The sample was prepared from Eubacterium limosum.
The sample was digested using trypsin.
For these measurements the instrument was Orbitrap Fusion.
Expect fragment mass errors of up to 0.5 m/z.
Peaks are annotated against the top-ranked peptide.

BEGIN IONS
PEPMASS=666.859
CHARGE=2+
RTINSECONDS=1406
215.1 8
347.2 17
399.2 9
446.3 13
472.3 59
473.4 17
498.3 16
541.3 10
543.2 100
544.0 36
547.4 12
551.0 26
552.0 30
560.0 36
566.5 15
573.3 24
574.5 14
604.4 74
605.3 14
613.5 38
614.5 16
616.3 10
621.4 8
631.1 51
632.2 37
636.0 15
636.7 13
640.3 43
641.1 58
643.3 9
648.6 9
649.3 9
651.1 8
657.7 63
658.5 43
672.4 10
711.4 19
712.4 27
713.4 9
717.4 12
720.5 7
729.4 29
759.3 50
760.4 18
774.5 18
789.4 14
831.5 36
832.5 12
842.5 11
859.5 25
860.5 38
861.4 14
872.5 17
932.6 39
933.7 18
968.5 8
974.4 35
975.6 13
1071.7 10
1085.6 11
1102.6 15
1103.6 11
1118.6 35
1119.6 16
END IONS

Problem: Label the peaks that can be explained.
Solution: 215.1 (b2); 347.2 (y3); 446.3 (y4); 541.3 (b6-H2O); 547.4 (y5); 560.0 (y12++); 604.4 (y6); 605.3 (y6 isotope); 616.3 (b7); 657.7 (p-H2O++); 711.4 (b8-H2O); 717.4 (y7); 729.4 (b8); 774.5 (y8); 831.5 (y9); 832.5 (y9 isotope); 859.5 (a10); 932.6 (y10); 933.7 (y10 isotope); 968.5 (b11-H2O); 1118.6 (y12); 1119.6 (y12 isotope)

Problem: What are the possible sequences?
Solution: TLGETGGIGTVATR, 99%

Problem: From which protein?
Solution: DNA topoisomerase 3 (topB, A0AAC9QVK9), residues 504 to 517; number of other genes with the same peptide: 1.

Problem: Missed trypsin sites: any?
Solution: It has none.

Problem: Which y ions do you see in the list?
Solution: y3, y4, y5, y6, y7, y8, y9, y10 and y12.

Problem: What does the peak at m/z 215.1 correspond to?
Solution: m/z 215.1: b2, the first 2 residues (TL), charge 1+.